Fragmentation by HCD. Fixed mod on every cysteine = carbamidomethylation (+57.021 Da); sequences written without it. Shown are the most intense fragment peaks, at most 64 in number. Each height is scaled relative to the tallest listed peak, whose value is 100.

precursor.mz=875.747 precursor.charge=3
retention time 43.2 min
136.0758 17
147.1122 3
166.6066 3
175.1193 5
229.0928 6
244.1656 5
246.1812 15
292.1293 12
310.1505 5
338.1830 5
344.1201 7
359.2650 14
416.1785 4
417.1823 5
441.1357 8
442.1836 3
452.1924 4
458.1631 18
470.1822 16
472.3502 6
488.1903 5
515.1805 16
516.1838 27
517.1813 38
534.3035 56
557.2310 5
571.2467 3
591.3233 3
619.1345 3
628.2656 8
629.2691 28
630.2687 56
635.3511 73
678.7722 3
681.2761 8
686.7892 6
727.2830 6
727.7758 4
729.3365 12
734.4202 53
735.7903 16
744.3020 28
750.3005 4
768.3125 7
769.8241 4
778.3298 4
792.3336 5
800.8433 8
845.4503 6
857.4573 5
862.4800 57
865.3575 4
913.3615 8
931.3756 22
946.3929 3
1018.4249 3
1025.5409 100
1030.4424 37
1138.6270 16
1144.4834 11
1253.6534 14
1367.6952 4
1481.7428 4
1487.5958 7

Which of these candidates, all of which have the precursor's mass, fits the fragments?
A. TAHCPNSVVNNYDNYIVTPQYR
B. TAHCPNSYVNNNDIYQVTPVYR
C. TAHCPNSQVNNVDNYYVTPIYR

B
Matching b and y ions: 6 for A, 22 for B and 6 for C.

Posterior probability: 99%
Assignments:
1025.5409: y8+
635.3511: y5+
862.4800: y7+
534.3035: y4+
734.4202: y6+
1030.4424: b9+
744.3020: b13++
931.3756: b8+
458.1631: internal NNND
136.0758: Y immonium
1138.6270: y9+
470.1822: b4+
735.7903: b13-NH3++
1253.6534: y10+
292.1293: internal YQ
1144.4834: b10+
681.2761: b6+
913.3615: b8-H2O+
800.8433: b14++
344.1201: internal NND
768.3125: b7+
1487.5958: b13+
229.0928: internal NN
845.4503: y7-NH3+
686.7892: b12++
792.3336: b14-NH3++
175.1193: y1+
338.1830: y2+
310.1505: b3+
750.3005: b7-H2O+
1367.6952: y11+
1481.7428: y12+
442.1836: a4+